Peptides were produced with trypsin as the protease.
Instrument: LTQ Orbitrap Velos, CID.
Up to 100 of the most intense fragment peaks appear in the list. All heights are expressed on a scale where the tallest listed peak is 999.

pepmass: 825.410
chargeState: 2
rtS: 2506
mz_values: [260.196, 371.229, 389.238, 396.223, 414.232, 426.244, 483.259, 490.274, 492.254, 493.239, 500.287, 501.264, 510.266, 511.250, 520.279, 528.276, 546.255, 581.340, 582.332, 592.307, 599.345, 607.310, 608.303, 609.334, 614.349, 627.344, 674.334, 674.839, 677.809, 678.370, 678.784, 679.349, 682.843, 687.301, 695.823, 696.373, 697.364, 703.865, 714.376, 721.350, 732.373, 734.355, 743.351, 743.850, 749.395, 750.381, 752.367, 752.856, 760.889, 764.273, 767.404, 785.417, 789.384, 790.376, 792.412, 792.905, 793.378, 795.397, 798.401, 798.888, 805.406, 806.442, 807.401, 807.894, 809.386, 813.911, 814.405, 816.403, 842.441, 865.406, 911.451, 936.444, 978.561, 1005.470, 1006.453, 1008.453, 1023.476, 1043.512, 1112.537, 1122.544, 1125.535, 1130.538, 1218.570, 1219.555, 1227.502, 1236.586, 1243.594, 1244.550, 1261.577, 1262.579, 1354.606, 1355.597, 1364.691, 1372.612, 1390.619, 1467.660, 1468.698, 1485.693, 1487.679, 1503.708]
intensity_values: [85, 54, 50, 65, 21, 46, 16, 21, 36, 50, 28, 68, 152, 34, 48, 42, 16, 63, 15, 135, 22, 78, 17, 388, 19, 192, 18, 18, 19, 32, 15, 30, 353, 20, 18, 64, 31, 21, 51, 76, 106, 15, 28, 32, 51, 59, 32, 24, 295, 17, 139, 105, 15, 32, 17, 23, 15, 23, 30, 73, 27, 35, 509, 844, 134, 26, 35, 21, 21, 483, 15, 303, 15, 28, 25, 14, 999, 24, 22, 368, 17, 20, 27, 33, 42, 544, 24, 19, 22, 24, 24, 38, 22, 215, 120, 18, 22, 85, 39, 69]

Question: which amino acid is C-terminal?
K = lysine.

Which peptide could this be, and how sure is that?
EGVKNVSAGSNSMELK, 0.99

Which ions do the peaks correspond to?
| m/z | ion |
|---|---|
| 260.20 | y2 |
| 371.23 | y3-H2O |
| 389.24 | y3 |
| 396.22 | b4-H2O |
| 414.23 | b4 |
| 510.27 | b5-H2O |
| 511.25 | b5-NH3 |
| 520.28 | y4 |
| 528.28 | b5 |
| 607.31 | y5 |
| 609.33 | b6-H2O |
| 627.34 | b6 |
| 674.33 | y13-NH3(2+) |
| 674.84 | y13-NH3(2+) isotope |
| 682.84 | y13(2+) |
| 687.30 | b14-NH3(2+) |
| 714.38 | b7 |
| 721.35 | y6 |
| 732.37 | y14(2+) |
| 743.35 | b15-H2O(2+) |
| 743.85 | b15-NH3(2+) |
| 760.89 | y15(2+) |
| 767.40 | b8-H2O |
| 785.42 | b8 |
| 790.38 | y7-H2O |
| 816.40 | prec-H2O(2+) |
| 842.44 | b9 |
| 865.41 | y8 |
| 911.45 | b10-H2O |
| 936.44 | y9 |
| 1005.47 | y10-H2O |
| 1006.45 | y10-NH3 |
| 1023.48 | y10 |
| 1043.51 | b11 |
| 1112.54 | b12-H2O |
| 1122.54 | y11 |
| 1130.54 | b12 |
| 1218.57 | y12-H2O |
| 1219.56 | y12-NH3 |
| 1236.59 | y12 |
| 1244.55 | b13-NH3 |
| 1261.58 | b13 |
| 1262.58 | b13 isotope |
| 1364.69 | y13 |
| 1372.61 | b14-H2O |
| 1390.62 | b14 |
| 1485.69 | b15-H2O |
| 1503.71 | b15 |

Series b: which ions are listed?
b4, b5, b6, b7, b8, b9, b11, b12, b13, b14 and b15.

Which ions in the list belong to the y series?
y2, y3, y4, y5, y6, y8, y9, y10, y11, y12, y13, y14 and y15.